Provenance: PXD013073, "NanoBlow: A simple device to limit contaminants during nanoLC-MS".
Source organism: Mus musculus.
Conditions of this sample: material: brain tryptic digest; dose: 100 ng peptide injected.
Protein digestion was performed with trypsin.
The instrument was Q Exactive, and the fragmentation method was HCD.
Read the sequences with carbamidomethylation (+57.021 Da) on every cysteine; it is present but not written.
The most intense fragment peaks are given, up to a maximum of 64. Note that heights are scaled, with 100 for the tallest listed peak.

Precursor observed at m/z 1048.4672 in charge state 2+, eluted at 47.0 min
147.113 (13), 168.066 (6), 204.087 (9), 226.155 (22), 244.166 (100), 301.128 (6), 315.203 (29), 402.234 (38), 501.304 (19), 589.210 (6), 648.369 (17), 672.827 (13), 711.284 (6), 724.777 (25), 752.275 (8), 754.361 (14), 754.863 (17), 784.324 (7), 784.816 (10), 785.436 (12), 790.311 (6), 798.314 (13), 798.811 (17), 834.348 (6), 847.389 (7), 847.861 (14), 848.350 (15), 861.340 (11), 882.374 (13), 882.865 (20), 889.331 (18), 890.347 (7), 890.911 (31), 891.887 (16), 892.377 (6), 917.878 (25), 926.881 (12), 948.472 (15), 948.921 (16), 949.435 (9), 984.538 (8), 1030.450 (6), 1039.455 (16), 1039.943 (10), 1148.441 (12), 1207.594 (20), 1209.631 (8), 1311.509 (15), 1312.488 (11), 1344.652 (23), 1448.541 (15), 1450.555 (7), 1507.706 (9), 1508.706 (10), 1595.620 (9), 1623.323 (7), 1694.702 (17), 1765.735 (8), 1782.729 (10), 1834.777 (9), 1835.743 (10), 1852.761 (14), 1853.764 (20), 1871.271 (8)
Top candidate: AEDSGEYHCVYHFVSAPK (prob. 99%)
Molecular formula: C93H130N24O30S
Theoretical neutral mass: 2094.9105 Da
Intensity explained: 69%
Backbone bonds with an ion: 13 of 17
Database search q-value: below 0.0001
Protein: Neuroplastin (Nptn, P97300)
Protein positions: 209-226
Observed mass: 2094.920 Da
Order not shown by the fragments: A1-D3, G5-E6, C9-V10
Fragment annotation:
147.113  y1
226.155  y2-18
244.166  y2
301.128  internal YH
315.203  y3
402.234  y4
501.304  y5
589.210  b6
648.369  y6
672.827  y11^2
724.777  b12^2
752.275  b7
754.361  y12^2
754.863  y12^2+i
785.436  y7
798.314  b13^2
798.811  b13^2+i
847.389  y14^2
861.340  a8
889.331  b8
890.911  y15^2
917.878  b16-18^2
926.881  b16^2
1039.455  p-18^2
1039.943  p-17^2
1148.441  b10
1207.594  y10
1344.652  y11
1448.541  b12
1507.706  y12
1508.706  y12+i
1595.620  b13
1694.702  b14
1852.761  b16
1853.764  b16+i